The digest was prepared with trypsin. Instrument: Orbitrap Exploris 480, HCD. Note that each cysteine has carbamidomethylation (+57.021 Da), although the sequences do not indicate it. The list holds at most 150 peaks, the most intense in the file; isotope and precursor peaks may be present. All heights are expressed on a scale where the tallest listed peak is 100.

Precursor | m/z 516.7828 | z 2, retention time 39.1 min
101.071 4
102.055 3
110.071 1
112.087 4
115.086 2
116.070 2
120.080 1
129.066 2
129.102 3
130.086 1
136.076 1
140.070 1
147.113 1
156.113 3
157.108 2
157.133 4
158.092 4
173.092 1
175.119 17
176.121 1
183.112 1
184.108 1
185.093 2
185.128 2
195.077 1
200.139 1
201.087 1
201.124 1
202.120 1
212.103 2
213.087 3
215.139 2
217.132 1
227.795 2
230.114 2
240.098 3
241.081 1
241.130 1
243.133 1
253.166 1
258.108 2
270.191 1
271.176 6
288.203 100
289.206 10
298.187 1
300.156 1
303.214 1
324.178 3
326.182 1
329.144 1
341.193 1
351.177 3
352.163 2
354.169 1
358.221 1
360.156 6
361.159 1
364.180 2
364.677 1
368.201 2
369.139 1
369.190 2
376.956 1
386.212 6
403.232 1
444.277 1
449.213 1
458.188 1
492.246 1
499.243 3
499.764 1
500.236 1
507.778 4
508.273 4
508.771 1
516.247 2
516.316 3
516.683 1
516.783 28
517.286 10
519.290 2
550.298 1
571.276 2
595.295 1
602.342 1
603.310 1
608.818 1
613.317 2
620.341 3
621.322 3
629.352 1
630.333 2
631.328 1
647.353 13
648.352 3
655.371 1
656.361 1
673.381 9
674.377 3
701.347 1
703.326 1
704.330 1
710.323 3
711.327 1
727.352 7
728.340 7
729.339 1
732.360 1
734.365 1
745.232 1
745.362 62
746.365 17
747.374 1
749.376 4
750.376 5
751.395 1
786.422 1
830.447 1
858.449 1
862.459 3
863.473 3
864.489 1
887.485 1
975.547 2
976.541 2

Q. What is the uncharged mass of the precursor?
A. Evaluating 2 × (m/z − 1.00728) gives 1031.551 Da.

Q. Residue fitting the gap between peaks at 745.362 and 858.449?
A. Delta = 113.087; match: leucine or isoleucine (L/I) (residue mass 113.084).

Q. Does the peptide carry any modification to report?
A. The answer is no.

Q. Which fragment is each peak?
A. 175.12 (y1 +R) | 288.20 (y2 +I) | 403.23 (y3 +D) | 550.30 (y4 +F) | 647.35 (y5 +P) | 324.18 (y5^2+) | 230.11 (b2 +QT) | 386.21 (b3 +R) | 630.33 (b5 +PF) | 745.36 (b6 +D) | 858.45 (b7 +I) | 157.11 (y1-18) | 158.09 (y1-17) | 270.19 (y2-18) | 271.18 (y2-17) | 629.35 (y5-18) | 786.42 (y6-17) | 887.49 (y7-17) | 212.10 (b2-18) | 213.09 (b2-17) | 368.20 (b3-18) | 369.19 (b3-17) | 613.32 (b5-17) | 727.35 (b6-18) | 728.34 (b6-17) | 364.18 (b6-18^2+) | 364.68 (b6-17^2+) | 101.07 (a1) | 202.12 (a2) | 358.22 (a3) | 602.34 (a5) | 830.45 (a7) | 507.78 (precursor-18^2+) | 508.27 (precursor-17^2+) | 516.78 (precursor^2+) | 360.16 (int PFD) | 112.09 (immonium R-17) | 120.08 (immonium F) | 176.12 (y1 M+1) | 289.21 (y2 M+1) | 361.16 (int PFD M+1) | 508.77 (precursor-17^2+ M+1) | 517.29 (precursor^2+ M+1) | 648.35 (y5 M+1) | 729.34 (b6-17 M+1) | 746.37 (b6 M+1) | 747.37 (b6 M+2)

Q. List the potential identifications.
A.
  QTRPFDIR [99%]

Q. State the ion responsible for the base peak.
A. The signal at m/z 288.203 corresponds to y2, namely the last 2 residues (IR), charge 1+.

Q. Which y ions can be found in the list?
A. y1, y2, y3, y4 and y5.

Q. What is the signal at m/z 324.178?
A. You are looking at y5^2+ at m/z 324.178, which corresponds to the last 5 residues (PFDIR), charge 2+.

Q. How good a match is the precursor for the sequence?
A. Error -0.2 ppm vs. calculated m/z 516.7829.